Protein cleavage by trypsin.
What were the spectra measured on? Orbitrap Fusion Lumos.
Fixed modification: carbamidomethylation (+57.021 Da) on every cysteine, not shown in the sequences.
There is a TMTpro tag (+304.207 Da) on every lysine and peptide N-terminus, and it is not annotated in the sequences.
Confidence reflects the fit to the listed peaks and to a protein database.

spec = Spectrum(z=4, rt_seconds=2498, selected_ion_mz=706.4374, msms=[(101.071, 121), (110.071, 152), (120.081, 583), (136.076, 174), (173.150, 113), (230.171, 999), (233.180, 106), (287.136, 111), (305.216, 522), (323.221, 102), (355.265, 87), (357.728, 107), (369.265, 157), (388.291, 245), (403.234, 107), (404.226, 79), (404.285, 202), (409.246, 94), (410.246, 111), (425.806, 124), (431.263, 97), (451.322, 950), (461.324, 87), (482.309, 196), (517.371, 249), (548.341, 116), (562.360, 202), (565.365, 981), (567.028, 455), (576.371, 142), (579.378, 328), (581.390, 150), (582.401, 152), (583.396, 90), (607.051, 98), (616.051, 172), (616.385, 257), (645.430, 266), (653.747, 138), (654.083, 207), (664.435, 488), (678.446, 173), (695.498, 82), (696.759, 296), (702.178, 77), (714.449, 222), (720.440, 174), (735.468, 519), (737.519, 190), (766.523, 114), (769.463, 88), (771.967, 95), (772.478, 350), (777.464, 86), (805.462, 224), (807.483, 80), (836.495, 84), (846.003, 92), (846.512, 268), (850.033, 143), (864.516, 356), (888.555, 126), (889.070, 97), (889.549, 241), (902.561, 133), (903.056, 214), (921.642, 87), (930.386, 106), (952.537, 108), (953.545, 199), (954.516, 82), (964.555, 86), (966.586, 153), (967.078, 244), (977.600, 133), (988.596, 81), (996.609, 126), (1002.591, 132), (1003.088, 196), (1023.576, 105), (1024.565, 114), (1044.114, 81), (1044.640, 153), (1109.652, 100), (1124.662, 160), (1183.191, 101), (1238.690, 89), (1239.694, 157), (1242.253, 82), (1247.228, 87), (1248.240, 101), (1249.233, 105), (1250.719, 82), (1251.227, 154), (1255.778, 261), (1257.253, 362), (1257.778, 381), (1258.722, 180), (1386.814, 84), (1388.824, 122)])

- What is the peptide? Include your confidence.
  KIATEKDFLEAVNK (prob. 0.99)

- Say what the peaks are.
  120.08: immonium F; 305.22: tag ion; 369.27: b1^2; 425.81: b2^2; 451.32: y1; 461.32: b3^2; 548.34: y2-NH3; 565.37: y2; 567.03: b7^3; 576.37: b5^2; 616.05: b8^3; 616.39: b8^3 iso1; 653.75: b9^3; 654.08: b9^3 iso1; 664.44: y3; 696.76: b10^3; 702.18: prec-NH3^4; 720.44: b11^3; 735.47: y4; 737.52: b1; 836.50: y9^2; 846.51: y5-H2O; 850.03: b7^2; 864.52: y5; 921.64: b3; 977.60: y6; 1044.64: b10^2; 1124.66: y7; 1239.69: y8

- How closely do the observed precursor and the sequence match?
  m/z (calc) = 706.4338; error = +5.1 ppm.

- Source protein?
  26S proteasome regulatory subunit 7 (Psmc2, P46471), residues 402 to 415.